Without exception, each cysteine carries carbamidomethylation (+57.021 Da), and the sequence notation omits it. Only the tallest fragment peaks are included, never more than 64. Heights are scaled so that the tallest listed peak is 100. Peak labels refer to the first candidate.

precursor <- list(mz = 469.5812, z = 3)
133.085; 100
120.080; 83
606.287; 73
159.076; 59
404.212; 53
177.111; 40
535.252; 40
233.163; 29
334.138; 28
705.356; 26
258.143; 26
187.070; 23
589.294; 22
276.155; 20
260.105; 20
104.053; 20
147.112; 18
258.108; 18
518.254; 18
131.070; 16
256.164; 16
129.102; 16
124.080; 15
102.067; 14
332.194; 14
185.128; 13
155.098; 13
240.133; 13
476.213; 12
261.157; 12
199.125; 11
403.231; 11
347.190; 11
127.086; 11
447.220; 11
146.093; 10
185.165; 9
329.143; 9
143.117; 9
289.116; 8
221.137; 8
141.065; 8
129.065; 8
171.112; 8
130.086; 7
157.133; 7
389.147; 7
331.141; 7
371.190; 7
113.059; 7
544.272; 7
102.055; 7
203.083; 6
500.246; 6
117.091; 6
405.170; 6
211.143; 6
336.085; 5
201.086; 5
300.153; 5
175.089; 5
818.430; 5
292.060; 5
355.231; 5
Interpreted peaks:
immonium E 102.055
immonium M 104.053
immonium F 120.080
int(GA) 129.065
y1-H2O 129.102
y1-NH3 130.086
int(VA-CO) 143.117
y1 147.112
int(IA-CO) 157.133
a2 159.076
int(VA) 171.112
int(AM-CO) 175.089
int(IA) 185.128
b2 187.070
int(AE) 201.086
int(AM) 203.083
int(FI-CO) 233.163
int(IAA) 256.164
int(GAE) 258.108
y2-H2O 258.143
int(AMG) 260.105
int(FI) 261.157
y2 276.155
int(AMGA) 331.141
int(AFI) 332.194
b3 334.138
y3 347.190
int(AALV) 355.231
int(MGAE) 389.147
int(AFIA) 403.231
y4 404.212
b4 447.220
b5-H2O 500.246
b5 518.254
y5 535.252
b6 589.294
y6 606.287
y7 705.356
Best match: DAFIAALVAMGAEK 99%
Modifications: none
Formula: C63H103N15O19S
Calculated monoisotopic mass: 1405.7275 Da
Mass error: -4.1 ppm
Share of listed intensity explained: 68%
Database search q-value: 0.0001
Source protein: Sulfatase-modifying factor enzyme-like domain-containing protein (NITMOv2_0132, A0A0K2G7I8)
Location: 273-286
Organism: Nitrospira moscoviensis
Residues the ladder does not order: D1-A2

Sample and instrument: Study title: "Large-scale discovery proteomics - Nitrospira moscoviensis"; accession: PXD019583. Sample species: Nitrospira moscoviensis. Sample details: run type: fraction series; strain: M-1; genome: NZ_CP011801.1; material: cells; medium: NOB mineral salts medium with nitrite; setting: membrane bioreactor, steady state; extract: soluble protein fraction, high pH reversed-phase fractionated; fraction: high pH fraction 7. Protease: trypsin. Instrument used: Q Exactive.